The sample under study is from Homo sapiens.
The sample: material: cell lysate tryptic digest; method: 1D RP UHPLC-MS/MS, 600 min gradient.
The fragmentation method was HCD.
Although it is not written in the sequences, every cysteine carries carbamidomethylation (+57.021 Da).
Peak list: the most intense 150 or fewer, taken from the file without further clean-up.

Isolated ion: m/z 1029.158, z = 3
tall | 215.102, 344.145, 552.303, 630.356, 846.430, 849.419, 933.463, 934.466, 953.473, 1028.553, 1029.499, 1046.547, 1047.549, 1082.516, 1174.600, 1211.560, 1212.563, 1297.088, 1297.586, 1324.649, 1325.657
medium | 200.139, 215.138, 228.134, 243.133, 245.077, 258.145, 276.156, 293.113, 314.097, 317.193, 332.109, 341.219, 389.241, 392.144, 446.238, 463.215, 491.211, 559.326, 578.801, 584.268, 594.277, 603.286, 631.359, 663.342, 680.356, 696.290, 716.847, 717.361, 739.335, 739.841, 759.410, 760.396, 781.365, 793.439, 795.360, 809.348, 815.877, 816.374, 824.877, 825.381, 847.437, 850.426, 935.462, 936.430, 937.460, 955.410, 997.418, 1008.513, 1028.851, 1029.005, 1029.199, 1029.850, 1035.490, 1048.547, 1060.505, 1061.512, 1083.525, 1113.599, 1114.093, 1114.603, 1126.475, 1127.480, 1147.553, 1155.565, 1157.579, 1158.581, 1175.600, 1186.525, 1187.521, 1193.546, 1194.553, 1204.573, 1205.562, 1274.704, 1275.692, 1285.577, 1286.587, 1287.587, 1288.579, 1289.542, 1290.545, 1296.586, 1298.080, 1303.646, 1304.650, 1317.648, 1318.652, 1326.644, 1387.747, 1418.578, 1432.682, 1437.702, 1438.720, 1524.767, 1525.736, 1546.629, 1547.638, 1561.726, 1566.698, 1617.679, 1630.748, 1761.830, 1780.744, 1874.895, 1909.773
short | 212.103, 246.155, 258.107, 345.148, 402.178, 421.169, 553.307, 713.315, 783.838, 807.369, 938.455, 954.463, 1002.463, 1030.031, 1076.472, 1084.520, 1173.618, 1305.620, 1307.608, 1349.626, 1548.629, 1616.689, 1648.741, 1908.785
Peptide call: NILANHADPNSGLDESILEECLQYLEK
Match confidence: high, 99%
Modified residues: only the fixed ones | Explained intensity: 36% | Bonds covered: 19 of 26 | Observed mass: 3084.452 Da
Fragment assignments: 276.156 (y2); 389.241 (y3); 552.303 (y4); 680.356 (y5); 793.439 (y6); 953.473 (y7); 1082.516 (y8); 1211.560 (y9); 1324.649 (y10); 1437.702 (y11); 1524.767 (y12); 228.134 (b2); 341.219 (b3); 849.419 (b8); 1060.505 (b10); 1147.553 (b11); 1204.573 (b12); 1317.648 (b13); 1432.682 (b14); 716.847 (b14 2+); 1561.726 (b15); 781.365 (b15 2+); 1648.741 (b16); 824.877 (b16 2+); 1761.830 (b17); 1874.895 (b18); 258.145 (y2-H2O); 663.342 (y5-NH3); 1193.546 (y9-H2O); 1194.553 (y9-NH3); 1307.608 (y10-NH3); 717.361 (b7-NH3); 594.277 (b12-NH3 2+); 1630.748 (b16-H2O); 815.877 (b16-H2O 2+); 200.139 (a2); 314.097 (int. DES-H2O); 332.109 (int. DES); 402.178 (int. CLQ); 584.268 (int. PNSGLD); 553.307 (y4 isotope); 816.374 (b16-H2O 2+ isotope); 825.381 (b16 2+ isotope); 850.426 (b8 isotope); 1061.512 (b10 isotope); 1083.525 (y8 isotope); 1084.520 (y8 2nd isotope); 1212.563 (y9 isotope); 1318.652 (b13 isotope); 1325.657 (y10 isotope)